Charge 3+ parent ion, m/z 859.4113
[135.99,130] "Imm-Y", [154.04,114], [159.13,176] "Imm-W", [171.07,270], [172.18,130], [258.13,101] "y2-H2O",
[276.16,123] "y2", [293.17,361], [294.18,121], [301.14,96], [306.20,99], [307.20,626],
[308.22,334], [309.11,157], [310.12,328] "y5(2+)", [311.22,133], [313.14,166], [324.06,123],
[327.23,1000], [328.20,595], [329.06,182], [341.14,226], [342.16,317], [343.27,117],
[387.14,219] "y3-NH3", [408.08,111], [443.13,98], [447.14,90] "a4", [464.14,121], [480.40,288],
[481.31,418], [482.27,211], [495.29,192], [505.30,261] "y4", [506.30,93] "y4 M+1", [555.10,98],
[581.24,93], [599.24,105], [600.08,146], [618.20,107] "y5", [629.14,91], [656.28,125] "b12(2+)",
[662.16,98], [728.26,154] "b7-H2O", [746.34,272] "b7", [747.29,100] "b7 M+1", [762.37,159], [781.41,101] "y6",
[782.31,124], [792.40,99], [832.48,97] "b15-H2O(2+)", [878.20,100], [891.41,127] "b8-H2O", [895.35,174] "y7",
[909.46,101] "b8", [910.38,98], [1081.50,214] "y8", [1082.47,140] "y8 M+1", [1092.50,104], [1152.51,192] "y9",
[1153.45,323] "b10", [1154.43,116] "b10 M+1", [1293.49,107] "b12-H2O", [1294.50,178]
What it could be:
- FPTEATVYEDASIAWNYLTQEK, probability 0.90
Formula: C118H170N26O39; Theoretical neutral mass: 2575.2118 Da; Cleavages seen: 11 of 21; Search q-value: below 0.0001; Source protein: Phospholipase/Carboxylesterase (Tery_3567, Q10YM3); Position in protein: 127-148; Species: Trichodesmium erythraeum; Stretches of unproven order: F1-V7, E9-D10, A11-S12, T19-Q20, E21-K22

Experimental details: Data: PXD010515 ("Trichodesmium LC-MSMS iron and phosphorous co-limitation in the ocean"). Species of origin: Trichodesmium erythraeum IMS101. Recorded for this sample: strain: IMS101. Enzymatic digestion was performed using trypsin. Mass spectrometer: Orbitrap Fusion. Fragments were measured at unit resolution, so match them within 0.5 m/z.